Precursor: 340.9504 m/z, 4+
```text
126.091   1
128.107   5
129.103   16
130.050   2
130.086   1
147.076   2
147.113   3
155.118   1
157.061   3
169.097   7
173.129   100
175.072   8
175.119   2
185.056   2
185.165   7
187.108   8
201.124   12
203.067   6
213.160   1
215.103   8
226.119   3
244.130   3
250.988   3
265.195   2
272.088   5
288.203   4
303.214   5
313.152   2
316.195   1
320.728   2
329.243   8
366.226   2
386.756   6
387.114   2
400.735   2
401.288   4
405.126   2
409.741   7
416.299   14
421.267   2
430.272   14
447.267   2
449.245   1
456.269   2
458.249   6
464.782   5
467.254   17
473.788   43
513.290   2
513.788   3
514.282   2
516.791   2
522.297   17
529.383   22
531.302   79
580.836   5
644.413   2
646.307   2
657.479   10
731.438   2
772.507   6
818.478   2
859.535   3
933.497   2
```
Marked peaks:
* 173.129 = a2+
* 531.302 = y9++
* 473.788 = y8++
* 529.383 = y4+
* 522.297 = y9-H2O++
* 129.103 = y1-H2O+
* 416.299 = y3+
* 430.272 = y7++
* 201.124 = b2+
* 657.479 = y5+
* 175.072 = internal SS
* 187.108 = internal VN[Deamidated]-CO
* 329.243 = y5++
* 215.103 = internal VN[Deamidated]
* 185.165 = internal LV-CO
* 386.756 = y6++
* 772.507 = y6+
* 203.067 = internal N[Deamidated]S
* 303.214 = y2+
* 464.782 = y8-H2O++
* 580.836 = y10++
* 244.130 = internal DK
* 157.061 = internal SS-H2O
* 859.535 = y7+
* 147.113 = y1+
* 421.267 = y7-H2O++
* 265.195 = y4++
* 320.728 = y5-NH3++
* 185.056 = internal N[Deamidated]S-H2O
* 405.126 = internal N[Deamidated]SSD
* 147.076 = internal SS-CO
* 213.160 = internal LV
* 316.195 = y8+++
* 130.086 = y1-NH3+
Ranking: {"SLVN[Deamidated]SSDKIIRK": "99%"}
Modifications: deamidation on N4
Molecular formula: C58H105N17O20
Mass error: +0.2 ppm
Source protein: CMP-N-acetylneuraminate-poly-alpha-2,8-sialyltransferase (ST8SIA4, Q92187)
Residues the ladder does not order: S1-L2

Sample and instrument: The sample derives from Homo sapiens. The proteins were cleaved with trypsin. The method of fragmentation was HCD.